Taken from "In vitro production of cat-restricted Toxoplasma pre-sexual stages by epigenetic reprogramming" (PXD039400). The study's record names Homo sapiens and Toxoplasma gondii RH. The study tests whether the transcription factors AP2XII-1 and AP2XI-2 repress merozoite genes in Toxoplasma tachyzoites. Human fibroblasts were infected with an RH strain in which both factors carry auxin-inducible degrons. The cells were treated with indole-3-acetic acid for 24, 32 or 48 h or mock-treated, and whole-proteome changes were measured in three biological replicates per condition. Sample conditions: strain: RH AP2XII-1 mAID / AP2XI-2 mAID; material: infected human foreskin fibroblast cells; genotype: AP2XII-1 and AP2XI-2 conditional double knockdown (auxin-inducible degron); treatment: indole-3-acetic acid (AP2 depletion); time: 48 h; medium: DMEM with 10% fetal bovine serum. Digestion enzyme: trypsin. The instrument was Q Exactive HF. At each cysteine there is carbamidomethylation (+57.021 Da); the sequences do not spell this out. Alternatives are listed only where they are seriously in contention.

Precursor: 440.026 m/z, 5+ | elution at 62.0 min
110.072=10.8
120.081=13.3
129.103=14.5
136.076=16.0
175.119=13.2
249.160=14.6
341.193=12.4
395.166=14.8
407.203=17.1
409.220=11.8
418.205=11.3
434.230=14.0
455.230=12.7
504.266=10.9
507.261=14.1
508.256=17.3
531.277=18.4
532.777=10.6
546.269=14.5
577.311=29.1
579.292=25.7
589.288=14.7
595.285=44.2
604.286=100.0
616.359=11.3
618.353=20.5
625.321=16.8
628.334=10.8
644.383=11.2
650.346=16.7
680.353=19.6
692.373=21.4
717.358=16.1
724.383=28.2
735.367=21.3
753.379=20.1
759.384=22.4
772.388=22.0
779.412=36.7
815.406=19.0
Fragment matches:
  341.193 y3
  625.321 y5
  753.379 y6
  395.166 b4
  508.256 b5
  579.292 b6
  407.203 b8^2
  507.261 b10^2
  129.103 y1-18
  110.072 H immonium
  120.081 F immonium
Call: AHDALAPHISSETLQFHHGK
Confidence: probable
Other contenders: none found
PTMs: none; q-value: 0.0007; Source protein: Superoxide dismutase (BN1205_101410, A0A0F7V5R2); Location: 11-30; Organism: Toxoplasma gondii; Precursor neutral mass: 2195.094 Da; Termini: one end was not made by the enzyme; Order taken from the database: A1-A4, P7-H8, I9-S10, S11-L14, F16-H17, H18-K20